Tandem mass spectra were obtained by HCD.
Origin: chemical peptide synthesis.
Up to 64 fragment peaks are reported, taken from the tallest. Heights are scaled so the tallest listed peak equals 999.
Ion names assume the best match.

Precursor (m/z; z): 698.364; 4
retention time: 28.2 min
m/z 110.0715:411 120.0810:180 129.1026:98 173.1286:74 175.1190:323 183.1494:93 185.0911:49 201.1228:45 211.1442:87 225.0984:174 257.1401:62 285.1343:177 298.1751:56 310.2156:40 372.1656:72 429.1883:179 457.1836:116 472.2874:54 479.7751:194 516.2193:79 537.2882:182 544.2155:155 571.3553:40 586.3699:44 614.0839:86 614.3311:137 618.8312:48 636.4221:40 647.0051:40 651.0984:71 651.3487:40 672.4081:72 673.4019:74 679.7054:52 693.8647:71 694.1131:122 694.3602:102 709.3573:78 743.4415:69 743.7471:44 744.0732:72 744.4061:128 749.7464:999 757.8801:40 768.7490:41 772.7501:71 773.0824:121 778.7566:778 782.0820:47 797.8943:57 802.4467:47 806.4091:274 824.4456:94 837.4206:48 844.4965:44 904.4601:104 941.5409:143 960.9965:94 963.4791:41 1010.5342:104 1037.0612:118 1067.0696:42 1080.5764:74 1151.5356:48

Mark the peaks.
y1: 175.1190
y5: 586.3699
y6: 673.4019
y7: 802.4467
y8^2: 479.7751
y9^2: 537.2882
y12^2: 709.3573
y13^2: 757.8801
y14^2: 806.4091
y18^3: 679.7054
y20^3: 749.7464
y21^3: 778.7566
y22^3: 824.4456
b4: 457.1836
b5: 544.2155
y4-17: 472.2874
y14-17^2: 797.8943
y16-17^2: 904.4601
y17-17^2: 960.9965
y18-17^2: 1010.5342
y19-17^2: 1067.0696
a4: 429.1883
a5: 516.2193
precursor-18^4: 693.8647
precursor-17^4: 694.1131
internal PI-28: 183.1494
internal SP: 185.0911
internal PI: 211.1442
internal HS: 225.0984
internal FH-28: 257.1401
internal FH: 285.1343
internal SPI: 298.1751
internal PIV: 310.2156
internal FHS: 372.1656
internal PIVLGR: 636.4221
imm. H: 110.0715
imm. F: 120.0810
precursor-17^4 13C: 694.3602

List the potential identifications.
GDFHSPIVLGRPPNTEDRESPSVKR
Reliability: 0.99

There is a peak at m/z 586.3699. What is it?
m/z 586.3699 is y5: the last 5 residues (PSVKR), charge 1+.